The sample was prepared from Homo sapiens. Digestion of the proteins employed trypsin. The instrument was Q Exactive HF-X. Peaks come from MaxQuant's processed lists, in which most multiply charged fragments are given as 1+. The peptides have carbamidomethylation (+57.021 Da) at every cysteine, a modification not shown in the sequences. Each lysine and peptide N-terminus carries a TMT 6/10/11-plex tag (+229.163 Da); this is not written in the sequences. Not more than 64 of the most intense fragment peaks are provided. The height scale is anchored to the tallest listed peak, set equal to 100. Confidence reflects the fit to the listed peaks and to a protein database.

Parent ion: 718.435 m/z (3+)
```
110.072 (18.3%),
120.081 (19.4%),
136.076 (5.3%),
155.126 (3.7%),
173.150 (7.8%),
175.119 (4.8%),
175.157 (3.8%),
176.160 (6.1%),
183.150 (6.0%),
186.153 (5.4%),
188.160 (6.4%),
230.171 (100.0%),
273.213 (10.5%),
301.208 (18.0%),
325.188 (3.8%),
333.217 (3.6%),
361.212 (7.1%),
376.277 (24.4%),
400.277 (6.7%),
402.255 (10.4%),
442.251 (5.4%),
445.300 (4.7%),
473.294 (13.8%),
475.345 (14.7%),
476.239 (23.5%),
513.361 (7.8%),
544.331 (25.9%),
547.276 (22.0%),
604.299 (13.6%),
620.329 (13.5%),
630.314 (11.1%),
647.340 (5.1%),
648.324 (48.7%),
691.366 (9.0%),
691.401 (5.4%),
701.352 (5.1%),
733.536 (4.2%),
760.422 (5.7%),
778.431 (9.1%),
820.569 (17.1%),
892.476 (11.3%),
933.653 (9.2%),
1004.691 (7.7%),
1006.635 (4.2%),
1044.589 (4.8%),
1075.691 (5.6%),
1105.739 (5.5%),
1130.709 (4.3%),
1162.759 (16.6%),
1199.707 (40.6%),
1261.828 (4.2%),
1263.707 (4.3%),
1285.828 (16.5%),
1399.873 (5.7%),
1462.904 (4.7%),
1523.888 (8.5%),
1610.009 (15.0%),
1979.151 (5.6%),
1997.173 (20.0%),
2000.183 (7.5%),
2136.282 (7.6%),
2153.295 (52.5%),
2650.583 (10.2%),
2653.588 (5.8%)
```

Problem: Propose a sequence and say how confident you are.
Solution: ATAAFSNVGTAISKK
Confidence: very strong

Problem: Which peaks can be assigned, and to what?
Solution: 230.171 -> intact tag, 2153.295 -> parent, 544.331 -> b4, 376.277 -> y1, 120.081 -> imm. F, 301.208 -> b1, 820.569 -> y3, 1162.759 -> y7, 473.294 -> b3, 892.476 -> b7, 273.213 -> a1, 402.255 -> b2, 933.653 -> y4, 778.431 -> b6, 1004.691 -> y5, 760.422 -> b6-H2O, 1105.739 -> y6, 691.401 -> b5, 445.300 -> a3, 1462.904 -> y10, 1261.828 -> y8, 733.536 -> y2

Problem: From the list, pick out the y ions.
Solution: y1, y2, y3, y4, y5, y6, y7, y8 and y10.

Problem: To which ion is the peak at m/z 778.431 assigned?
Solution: It is b6 at m/z 778.431: the first 6 residues (ATAAFS), charge 1+.

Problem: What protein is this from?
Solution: Tumor protein D53 (TPD52L1, Q16890), residues 110 to 124.